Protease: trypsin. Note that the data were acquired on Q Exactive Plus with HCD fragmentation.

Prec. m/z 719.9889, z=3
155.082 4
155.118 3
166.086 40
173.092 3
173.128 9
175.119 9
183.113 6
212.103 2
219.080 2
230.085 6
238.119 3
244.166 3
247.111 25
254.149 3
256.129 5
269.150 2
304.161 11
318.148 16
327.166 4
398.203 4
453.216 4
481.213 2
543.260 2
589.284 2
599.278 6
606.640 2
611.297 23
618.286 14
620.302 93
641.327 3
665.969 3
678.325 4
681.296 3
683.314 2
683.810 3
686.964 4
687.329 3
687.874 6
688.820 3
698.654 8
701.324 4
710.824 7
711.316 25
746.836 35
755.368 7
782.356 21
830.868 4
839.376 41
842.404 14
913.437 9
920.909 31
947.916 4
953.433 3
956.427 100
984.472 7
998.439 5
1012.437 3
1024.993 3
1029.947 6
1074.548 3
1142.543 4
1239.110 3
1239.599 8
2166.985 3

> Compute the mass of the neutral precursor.
2156.945 Da, i.e. (m/z − 1.00728) × 3.

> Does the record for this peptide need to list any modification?
Yes. Modification entry: oxidation on M2.

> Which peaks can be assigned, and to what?
175.119 -> y1 +R; 304.161 -> y2 +E; 618.286 -> y10++; 711.316 -> y12++ +GE; 746.836 -> y13++ +A; 782.356 -> y14++ +A; 839.376 -> y15++ +N; 920.909 -> y16++ +Y; 956.427 -> y17++ +A; 1029.947 -> y18++ +M(+15.99); 686.964 -> y18+++; 247.111 -> b2 +VM(+15.99); 318.148 -> b3 +A; 481.213 -> b4 +Y; 830.868 -> y15-NH3++; 947.916 -> y17-NH3++; 183.113 -> b2-CH4SO; 254.149 -> b3-CH4SO; 453.216 -> a4; 698.654 -> precursor-CH4SO+++; 155.082 -> GP internal; 219.080 -> M(+15.99)A internal

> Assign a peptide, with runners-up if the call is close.
VM(+15.99)AYNAAGEGPESERFEER
Confidence in the match: 99%
Alternative assignments: n/a
Probably co-isolated: SLPGTAASGVSSSYR [z=2] - 599.278 -> y5; 755.368 -> y7; 842.404 -> y8; 913.437 -> y9; 984.472 -> y10; 1142.543 -> y12; 1239.599 -> y13